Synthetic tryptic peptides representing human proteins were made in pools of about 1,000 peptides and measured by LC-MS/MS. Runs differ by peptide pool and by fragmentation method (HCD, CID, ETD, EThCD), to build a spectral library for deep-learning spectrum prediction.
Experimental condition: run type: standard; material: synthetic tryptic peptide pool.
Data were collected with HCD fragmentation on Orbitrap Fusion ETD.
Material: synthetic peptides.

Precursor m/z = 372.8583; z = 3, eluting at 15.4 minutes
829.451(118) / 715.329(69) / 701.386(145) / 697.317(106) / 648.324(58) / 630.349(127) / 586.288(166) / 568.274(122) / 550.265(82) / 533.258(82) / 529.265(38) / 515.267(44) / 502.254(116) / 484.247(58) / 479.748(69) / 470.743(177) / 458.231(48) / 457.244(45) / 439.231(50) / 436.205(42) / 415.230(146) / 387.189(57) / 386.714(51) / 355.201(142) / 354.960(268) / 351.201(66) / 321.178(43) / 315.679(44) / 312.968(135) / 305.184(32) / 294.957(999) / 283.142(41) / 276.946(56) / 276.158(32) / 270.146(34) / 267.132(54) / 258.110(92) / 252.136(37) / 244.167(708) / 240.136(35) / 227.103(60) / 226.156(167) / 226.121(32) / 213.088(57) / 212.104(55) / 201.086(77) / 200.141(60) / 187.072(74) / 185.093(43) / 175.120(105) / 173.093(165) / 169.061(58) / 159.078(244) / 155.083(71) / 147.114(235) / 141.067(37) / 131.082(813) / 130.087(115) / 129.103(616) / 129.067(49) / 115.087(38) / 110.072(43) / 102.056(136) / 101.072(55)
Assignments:
131.08  a2
244.17  y2
129.10  y1-H2O
159.08  b2
147.11  y1
470.74  y9-H2O 2+
226.16  y2-H2O
173.09  AE-CO internal
415.23  y8 2+
701.39  y6
355.20  y3-H2O
102.06  immonium E
630.35  y5
829.45  y8
502.25  y4
130.09  y1-NH3
258.11  AEG internal
201.09  AE internal
187.07  EG internal
479.75  y9 2+
351.20  y6 2+
200.14  AK internal
227.10  EP internal
169.06  EG-H2O internal
484.25  y4-H2O
387.19  KEE internal
101.07  GA-CO internal
386.71  y7 2+
129.07  GA internal
458.23  AKEE internal
515.27  y10 2+
315.68  y5 2+
141.07  b2-H2O
Best candidate: SAEGAAKEEPK (very strong)
Mods: none; Formula: C46H77N13O19; Share of listed intensity explained: 63%; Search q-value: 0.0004; Specificity: one end was not made by the enzyme; Residues the ladder does not order: none